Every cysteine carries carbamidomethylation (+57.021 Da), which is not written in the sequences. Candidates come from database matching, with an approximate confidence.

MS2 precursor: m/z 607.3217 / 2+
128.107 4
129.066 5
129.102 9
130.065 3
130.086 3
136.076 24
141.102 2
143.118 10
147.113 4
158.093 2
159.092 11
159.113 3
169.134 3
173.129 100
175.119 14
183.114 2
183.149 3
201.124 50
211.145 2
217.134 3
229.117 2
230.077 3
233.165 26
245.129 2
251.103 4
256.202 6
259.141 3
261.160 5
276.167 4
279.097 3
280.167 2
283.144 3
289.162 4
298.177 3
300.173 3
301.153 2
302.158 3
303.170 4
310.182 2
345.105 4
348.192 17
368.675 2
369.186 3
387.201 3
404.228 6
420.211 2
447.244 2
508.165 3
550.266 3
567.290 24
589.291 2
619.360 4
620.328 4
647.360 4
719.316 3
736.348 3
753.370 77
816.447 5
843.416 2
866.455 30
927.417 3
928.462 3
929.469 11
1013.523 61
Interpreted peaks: 175.12 y1, 276.17 y2, 404.23 y3, 567.29 y4, 753.37 y5, 866.46 y6, 1013.52 y7, 201.12 b2, 348.19 b3, 647.36 b5, 158.09 y1-NH3, 259.14 y2-NH3, 387.20 y3-NH3, 550.27 y4-NH3, 736.35 y5-NH3, 368.68 y5-NH3++, 183.11 b2-H2O, 173.13 a2, 619.36 a5, 233.17 int(FI-CO), 261.16 int(FI), 300.17 int(IW), 136.08 Y immonium, 159.09 W immonium
Peptide matches:
1. TVFIWYQTR | 99%
Modified residues: none
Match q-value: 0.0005
Species: Bombyx mori

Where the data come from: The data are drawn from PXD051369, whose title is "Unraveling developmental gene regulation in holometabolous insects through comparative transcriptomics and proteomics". Sample source (organism): Bombyx mori. Experimental condition: material: whole animal; time: egg, freshly laid (white); stage: egg. Digestion of the proteins employed trypsin. The instrument in this experiment was Orbitrap Exploris 480; ions were fragmented by HCD.